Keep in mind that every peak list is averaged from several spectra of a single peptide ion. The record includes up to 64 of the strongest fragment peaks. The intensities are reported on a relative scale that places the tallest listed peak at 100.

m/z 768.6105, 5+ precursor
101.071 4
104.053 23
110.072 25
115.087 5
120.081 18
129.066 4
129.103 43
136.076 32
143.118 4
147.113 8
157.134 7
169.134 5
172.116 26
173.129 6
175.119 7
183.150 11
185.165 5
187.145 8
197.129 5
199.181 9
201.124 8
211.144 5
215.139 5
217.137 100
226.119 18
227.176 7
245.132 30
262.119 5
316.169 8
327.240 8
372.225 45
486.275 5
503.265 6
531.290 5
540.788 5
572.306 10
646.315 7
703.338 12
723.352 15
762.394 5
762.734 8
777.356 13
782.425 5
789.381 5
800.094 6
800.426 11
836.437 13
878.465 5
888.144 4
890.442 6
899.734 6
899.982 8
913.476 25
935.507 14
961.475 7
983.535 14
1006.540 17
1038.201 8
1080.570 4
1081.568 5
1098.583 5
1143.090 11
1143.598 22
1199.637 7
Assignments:
147.113: y1 +K
372.225: y3 +PQ
503.265: y4 +M
723.352: y6 +GY
836.437: y7 +L
935.507: y8 +V
1006.540: y9 +A
1143.598: y10 +H
572.306: y10++
878.465: y16++
983.535: y18++ +PI
1143.090: y21++ +GFD
762.394: y21+++
1199.637: y22++ +I
800.094: y22+++
1038.201: y30+++
245.132: b2 +ML
316.169: b3 +A
486.275: b5 +GL
129.103: y1-H2O
217.137: a2
129.066: internal AG
173.129: internal TV-CO
183.150: internal PI-CO
199.181: internal LL-CO
201.124: internal TV
211.144: internal PI
226.119: internal PQ
227.176: internal LL
101.071: imm(Q)
104.053: imm(M)
110.072: imm(H)
120.081: imm(F)
136.076: imm(Y)
762.734: y21+++ 13C
800.426: y22+++ 13C
Top hit: MLAGLLKPDSGSATVIGFDPIKNDAALHAVLGYMPQK [0.90]
PTMs: none
Elemental formula: C173H280N44O50S2
Theoretical neutral mass: 3838.0161 Da
Backbone bonds with an ion: 16 of 36
Order not fixed by the main ion series: M1-L2, G4-L5, L6-K7, P8-V15, G17-D19, P20-I21, K22-L27, G32-Y33, P35-Q36

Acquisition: The specimen is from Escherichia coli. MS/MS fragmentation: HCD.